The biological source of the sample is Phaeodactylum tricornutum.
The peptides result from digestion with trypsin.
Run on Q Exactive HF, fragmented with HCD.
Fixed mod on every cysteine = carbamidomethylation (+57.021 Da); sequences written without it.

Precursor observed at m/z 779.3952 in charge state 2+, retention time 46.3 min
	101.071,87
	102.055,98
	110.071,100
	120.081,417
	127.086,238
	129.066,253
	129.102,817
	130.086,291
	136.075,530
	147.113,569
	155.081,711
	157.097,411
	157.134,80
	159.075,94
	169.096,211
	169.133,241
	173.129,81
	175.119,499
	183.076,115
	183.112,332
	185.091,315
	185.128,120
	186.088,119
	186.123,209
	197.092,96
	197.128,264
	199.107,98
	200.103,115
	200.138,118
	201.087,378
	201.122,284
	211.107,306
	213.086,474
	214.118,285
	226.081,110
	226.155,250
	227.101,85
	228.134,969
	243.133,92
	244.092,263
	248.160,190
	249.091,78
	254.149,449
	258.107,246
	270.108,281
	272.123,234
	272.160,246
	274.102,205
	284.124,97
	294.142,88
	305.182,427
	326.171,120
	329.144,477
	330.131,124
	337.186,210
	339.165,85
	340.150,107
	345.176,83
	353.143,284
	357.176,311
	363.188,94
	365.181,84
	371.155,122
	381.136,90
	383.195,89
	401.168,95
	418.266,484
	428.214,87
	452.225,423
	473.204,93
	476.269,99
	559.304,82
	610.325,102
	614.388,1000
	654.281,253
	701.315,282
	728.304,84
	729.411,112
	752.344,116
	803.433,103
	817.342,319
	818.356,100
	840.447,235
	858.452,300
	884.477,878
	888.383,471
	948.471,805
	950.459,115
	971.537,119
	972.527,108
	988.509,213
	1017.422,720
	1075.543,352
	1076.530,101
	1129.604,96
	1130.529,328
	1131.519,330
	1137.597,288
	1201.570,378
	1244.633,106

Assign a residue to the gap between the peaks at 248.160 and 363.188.
The gap amounts to 115.028; the matching residue is aspartate (D) at residue mass 115.027.

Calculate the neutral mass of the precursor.
By the relation M = (m/z − 1.00728) × 2, M is 1556.776 Da.

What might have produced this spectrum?
LNEPGVPVEM[Oxidation]LDTK
Certainty: high, 99%
Other candidates: n/a

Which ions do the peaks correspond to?
147.113 y1
248.160 y2
363.188 y3
476.269 y4
752.344 y6
948.471 y8
228.134 b2
357.176 b3
610.325 b6
129.102 y1-H2O
130.086 y1-NH3
345.176 y3-H2O
559.304 y5-CH4SO
884.477 y8-CH4SO
211.107 b2-NH3
339.165 b3-H2O
340.150 b3-NH3
200.138 a2
102.055 immonium E

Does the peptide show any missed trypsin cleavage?
Zero.